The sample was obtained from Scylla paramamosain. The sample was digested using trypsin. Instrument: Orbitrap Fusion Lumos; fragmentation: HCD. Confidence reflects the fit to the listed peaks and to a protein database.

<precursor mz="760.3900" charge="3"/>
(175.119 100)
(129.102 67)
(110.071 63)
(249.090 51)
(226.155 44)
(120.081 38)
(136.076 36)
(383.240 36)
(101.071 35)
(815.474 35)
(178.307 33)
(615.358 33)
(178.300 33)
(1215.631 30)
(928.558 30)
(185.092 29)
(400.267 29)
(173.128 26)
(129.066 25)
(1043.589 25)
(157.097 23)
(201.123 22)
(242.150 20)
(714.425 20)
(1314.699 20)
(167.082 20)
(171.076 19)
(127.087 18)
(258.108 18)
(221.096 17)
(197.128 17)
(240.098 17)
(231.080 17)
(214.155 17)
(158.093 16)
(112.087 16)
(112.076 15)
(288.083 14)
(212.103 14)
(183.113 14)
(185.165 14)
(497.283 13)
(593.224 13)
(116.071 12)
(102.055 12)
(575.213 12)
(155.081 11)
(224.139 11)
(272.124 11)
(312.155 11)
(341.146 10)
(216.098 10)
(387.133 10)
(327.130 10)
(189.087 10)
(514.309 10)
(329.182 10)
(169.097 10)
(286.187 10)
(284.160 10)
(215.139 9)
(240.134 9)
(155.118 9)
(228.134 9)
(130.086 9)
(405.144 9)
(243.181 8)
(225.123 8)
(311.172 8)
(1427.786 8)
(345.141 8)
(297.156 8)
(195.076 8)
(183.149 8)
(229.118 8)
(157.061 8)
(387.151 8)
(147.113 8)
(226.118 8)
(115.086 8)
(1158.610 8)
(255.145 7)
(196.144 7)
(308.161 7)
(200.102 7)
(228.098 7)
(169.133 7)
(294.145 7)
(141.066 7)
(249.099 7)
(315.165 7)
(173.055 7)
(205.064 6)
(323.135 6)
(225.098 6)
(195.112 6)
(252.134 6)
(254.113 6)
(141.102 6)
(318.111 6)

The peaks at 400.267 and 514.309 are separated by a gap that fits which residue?
Observed 114.042, residue mass 114.043, matched to asparagine (N).

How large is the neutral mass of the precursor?
2278.148 Da, where the mass equals 3 times (m/z − 1.00728).

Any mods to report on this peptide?
Yes - oxidation on M1.

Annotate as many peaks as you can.
175.119 → y1
400.267 → y3
514.309 → y4
615.358 → y5
714.425 → y6
815.474 → y7
928.558 → y8
1043.589 → y9
1158.610 → y10
1215.631 → y11
1314.699 → y12
1427.786 → y13
249.090 → b2
158.093 → y1-NH3
286.187 → y2-NH3
383.240 → y3-NH3
497.283 → y4-NH3
185.092 → b2-CH4SO
231.080 → b2-H2O
272.124 → b3-CH4SO
318.111 → b3-H2O
405.144 → b4-H2O
593.224 → b6-H2O
221.096 → a2
288.083 → internal GDD
297.156 → internal VTN-H2O
311.172 → internal SIQ-H2O
315.165 → internal VTN
329.182 → internal SIQ
387.151 → internal VGDD
101.071 → immonium Q
112.087 → immonium R-NH3

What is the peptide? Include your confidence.
1) M(+15.99)TSSTSIQIVGDDLTVTNPKR [99%]

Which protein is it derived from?
Enolase (O3P69_015261, A0AAW0T5Y7), residues 309 to 329.

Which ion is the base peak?
Peak at m/z 175.119, assigned y1: the last residue (R), charge 1+.